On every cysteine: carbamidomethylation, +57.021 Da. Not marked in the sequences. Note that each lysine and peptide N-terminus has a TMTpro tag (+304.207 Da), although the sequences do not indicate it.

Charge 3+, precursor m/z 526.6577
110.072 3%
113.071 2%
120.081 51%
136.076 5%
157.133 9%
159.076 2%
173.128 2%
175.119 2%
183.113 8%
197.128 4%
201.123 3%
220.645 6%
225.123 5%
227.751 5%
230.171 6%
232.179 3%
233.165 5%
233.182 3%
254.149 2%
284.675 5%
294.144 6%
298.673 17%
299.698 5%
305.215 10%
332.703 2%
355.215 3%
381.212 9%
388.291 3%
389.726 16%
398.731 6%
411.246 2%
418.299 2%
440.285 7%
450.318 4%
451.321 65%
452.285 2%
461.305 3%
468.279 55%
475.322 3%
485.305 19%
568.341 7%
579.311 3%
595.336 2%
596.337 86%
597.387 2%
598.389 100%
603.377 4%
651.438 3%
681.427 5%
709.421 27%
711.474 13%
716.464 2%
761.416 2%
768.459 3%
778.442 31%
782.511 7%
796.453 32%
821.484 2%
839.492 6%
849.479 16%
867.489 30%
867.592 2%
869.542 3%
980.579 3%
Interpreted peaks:
  451.321 y1 +K
  598.389 y2 +F
  299.698 y2++
  711.474 y3 +I
  782.511 y4 +A
  869.542 y5 +S
  468.279 b1 +Y
  596.337 b2 +Q
  709.421 b3 +L
  796.453 b4 +S
  867.489 b5 +A
  980.579 b6 +I
  579.311 b2-NH3
  778.442 b4-H2O
  849.479 b5-H2O
  440.285 a1
  568.341 a2
  681.427 a3
  768.459 a4
  839.492 a5
  159.076 SA internal
  173.128 LS-CO internal
  183.113 LS-H2O internal
  201.123 LS internal
  120.081 immonium F
  136.076 immonium Y
  305.215 cleaved tag
Shortlist:
1. YQLSAIFK, 99%
Modifications: only the fixed ones
Theoretical neutral mass: 1576.9474 Da
Matched intensity: 77%
Bond coverage: 7 of 7
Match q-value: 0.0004
Protein match: Transformation/transcription domain-associated protein (TRRAP, Q9Y4A5)
Protein positions: 462-469
Observed mass: 1576.951 Da
Residues whose order the peaks leave open: none

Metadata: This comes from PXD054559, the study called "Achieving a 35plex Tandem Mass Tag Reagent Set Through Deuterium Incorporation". Sample source (organism): Homo sapiens. Recorded for this sample: material: cells. Protease for the digest: trypsin. The peptide ions were fragmented by HCD.